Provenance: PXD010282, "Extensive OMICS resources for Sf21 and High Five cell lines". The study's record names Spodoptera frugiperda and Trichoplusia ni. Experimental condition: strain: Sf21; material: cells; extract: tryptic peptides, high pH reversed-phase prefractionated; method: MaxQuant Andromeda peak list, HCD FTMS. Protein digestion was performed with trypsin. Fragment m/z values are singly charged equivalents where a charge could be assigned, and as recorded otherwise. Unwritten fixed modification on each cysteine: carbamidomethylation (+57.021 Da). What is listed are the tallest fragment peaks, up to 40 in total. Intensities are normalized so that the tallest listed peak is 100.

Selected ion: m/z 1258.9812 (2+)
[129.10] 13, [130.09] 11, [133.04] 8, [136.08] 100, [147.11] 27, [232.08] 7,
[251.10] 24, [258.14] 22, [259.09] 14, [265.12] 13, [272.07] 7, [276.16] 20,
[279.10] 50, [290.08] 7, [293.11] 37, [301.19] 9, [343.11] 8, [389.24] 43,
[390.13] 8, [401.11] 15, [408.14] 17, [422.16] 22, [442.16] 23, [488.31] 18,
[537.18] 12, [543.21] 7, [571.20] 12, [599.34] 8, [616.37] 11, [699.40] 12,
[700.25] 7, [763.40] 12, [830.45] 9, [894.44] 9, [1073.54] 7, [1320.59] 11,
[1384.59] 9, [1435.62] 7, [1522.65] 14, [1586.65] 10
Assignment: YDYEECASDSCNEMM(ox)QVLEK [95%]
PTMs: oxidation on M15 | Chemical formula: C101H153N25O42S4 | Theoretical neutral mass: 2515.9488 Da | Intensity explained: 94% | Bond coverage: 13 of 19 | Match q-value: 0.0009 | Precursor neutral mass: 2515.948 Da
Fragment matches: 129.10: y1-18 | 130.09: y1-17 | 133.04: Imm-C(cam) | 136.08: Imm-Y | 147.11: y1 | 232.08: int. CA | 251.10: a2 | 258.14: y2-18 | 259.09: int. EE | 265.12: int. YE-28 | 272.07: int. EC-18 | 276.16: y2 | 279.10: b2 | 290.08: int. EC | 293.11: int. YE | 389.24: y3 | 390.13: int. DYE-18 | 408.14: int. DYE | 422.16: int. YEE | 442.16: b3 | 488.31: y4 | 537.18: int. DYEE | 543.21: a4 | 571.20: b4 | 599.34: y5-17 | 616.37: y5 | 699.40: y6-64 | 700.25: b5 | 763.40: y6 | 830.45: y7-64 | 894.44: y7 | 1320.59: y11-64 | 1384.59: y11 | 1435.62: y12-64 | 1522.65: y13-64 | 1586.65: y13